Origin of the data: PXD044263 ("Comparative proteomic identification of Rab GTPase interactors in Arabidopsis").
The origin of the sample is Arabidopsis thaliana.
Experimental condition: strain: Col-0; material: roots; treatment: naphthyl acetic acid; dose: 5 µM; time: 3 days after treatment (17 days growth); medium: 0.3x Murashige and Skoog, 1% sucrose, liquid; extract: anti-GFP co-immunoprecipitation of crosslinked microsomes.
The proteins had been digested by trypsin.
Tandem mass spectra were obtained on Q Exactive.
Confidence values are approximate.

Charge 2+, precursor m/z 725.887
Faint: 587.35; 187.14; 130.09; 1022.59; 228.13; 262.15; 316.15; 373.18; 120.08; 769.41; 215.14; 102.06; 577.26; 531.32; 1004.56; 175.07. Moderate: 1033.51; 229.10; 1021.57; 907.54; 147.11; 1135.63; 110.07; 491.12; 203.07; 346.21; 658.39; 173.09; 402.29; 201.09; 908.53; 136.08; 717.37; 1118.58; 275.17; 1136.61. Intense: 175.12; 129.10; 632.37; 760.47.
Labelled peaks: y1 (175.12), y3 (402.29), y4 (531.32), y5 (632.37), y6 (760.47), y7 (907.54), y8 (1021.57), y9 (1135.63), b2 (203.07), b3 (316.15), y8-NH3 (1004.56), a2 (175.07), precursor-NH3 2+ (717.37), int LN (228.13), imm(E) (102.06), imm(F) (120.08)
Likeliest peptide: SDLNNFKTEVKR, 99%
PTMs: none | Calculated monoisotopic mass: 1449.7576 Da | Bond coverage: 9 of 11 | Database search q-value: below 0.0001 | Order not fixed by the main ion series: S1-D2, V10-K11